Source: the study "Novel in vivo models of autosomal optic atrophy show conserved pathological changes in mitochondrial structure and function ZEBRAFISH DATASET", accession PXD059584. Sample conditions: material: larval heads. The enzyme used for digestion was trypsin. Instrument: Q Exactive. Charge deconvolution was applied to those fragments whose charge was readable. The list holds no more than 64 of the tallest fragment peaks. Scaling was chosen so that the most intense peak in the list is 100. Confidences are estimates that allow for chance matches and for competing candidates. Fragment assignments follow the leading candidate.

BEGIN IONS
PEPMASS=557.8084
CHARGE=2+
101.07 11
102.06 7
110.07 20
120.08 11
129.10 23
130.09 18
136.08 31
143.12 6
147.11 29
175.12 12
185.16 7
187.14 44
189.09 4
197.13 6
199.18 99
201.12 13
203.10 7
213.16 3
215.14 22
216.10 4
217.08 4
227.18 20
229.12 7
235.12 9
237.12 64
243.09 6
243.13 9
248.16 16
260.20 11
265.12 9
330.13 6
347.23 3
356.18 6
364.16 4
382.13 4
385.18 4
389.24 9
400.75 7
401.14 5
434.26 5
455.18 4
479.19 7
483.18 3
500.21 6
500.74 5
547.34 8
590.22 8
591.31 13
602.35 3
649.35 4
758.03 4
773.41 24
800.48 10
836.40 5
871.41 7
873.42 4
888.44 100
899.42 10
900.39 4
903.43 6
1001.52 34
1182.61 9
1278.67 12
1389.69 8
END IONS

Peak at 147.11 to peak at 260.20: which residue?
gap=113.09; residue=leucine or isoleucine (L/I); residue mass=113.08

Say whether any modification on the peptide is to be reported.
None to report.

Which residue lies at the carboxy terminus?
Lysine, written K.

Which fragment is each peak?
888.44 is y8, 199.18 is a2, 1001.52 is y9, 147.11 is y1, 773.41 is y7, 129.10 is y1-H2O, 227.18 is b2, 130.09 is y1-NH3, 260.20 is y2, 389.24 is y3, 102.06 is Imm-E, 871.41 is y8-NH3, 401.14 is internal-DGNN, 385.18 is internal-GNNV, 602.35 is y5

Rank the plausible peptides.
ILDGNNVELK 99%

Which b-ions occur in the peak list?
b2.